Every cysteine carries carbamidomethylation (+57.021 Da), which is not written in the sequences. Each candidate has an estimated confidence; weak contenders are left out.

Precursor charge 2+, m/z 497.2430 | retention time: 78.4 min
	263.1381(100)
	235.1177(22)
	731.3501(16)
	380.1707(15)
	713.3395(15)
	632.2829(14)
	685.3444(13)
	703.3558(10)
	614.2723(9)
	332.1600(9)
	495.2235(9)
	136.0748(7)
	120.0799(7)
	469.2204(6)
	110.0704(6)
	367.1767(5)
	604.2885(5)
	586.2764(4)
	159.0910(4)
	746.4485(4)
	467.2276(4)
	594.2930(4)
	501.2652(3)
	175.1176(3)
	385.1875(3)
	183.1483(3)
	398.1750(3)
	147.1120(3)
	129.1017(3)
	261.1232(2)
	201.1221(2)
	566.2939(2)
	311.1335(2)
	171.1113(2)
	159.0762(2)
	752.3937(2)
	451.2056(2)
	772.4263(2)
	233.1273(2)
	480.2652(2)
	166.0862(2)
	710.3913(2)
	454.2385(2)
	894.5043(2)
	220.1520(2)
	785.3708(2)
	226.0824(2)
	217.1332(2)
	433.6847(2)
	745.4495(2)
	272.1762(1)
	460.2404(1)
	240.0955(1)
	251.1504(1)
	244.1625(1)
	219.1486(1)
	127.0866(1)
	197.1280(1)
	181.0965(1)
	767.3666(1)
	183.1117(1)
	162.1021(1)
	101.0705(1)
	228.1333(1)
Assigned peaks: y1 +F = 166.09; y2 +P = 263.14; b2 +HP = 235.12; b4 +YA = 469.22; b5 +Y = 632.28; b6 +V = 731.35; b3-H2O = 380.17; b4-H2O = 451.21; b5-H2O = 614.27; b6-H2O = 713.34; a5 = 604.29; a6 = 703.36; internal-VP = 197.13; internal-PY-CO = 233.13; internal-PY = 261.12; internal-PYA = 332.16; internal-PYAY = 495.22; internal-PYAYV = 594.29; immonium H = 110.07; immonium F = 120.08; immonium Y = 136.07
Putative IDs:
#1 HPYAYVPF, 0.99
Chemical formula: C51H64N10O11
Calculated mass: 992.4756 Da
Precursor mass error: -4.2 ppm
Matched intensity: 71%
Bonds covered: 5 of 7
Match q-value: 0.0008
Specificity: one end was not made by the enzyme
Order not fixed by the main ion series: H1-P2, Y3-A4

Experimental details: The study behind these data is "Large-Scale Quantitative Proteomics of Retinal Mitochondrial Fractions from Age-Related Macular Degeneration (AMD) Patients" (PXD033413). Sample organism: Homo sapiens. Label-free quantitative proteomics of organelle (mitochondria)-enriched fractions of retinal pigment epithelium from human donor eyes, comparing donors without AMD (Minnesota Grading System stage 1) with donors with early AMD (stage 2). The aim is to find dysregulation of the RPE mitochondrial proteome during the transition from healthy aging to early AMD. Sample conditions: material: retinal pigment epithelium, organelle-enriched fraction; clinical group: early AMD (Minnesota Grading System stage 2). Digestion: trypsin. MS used: Orbitrap Fusion Lumos.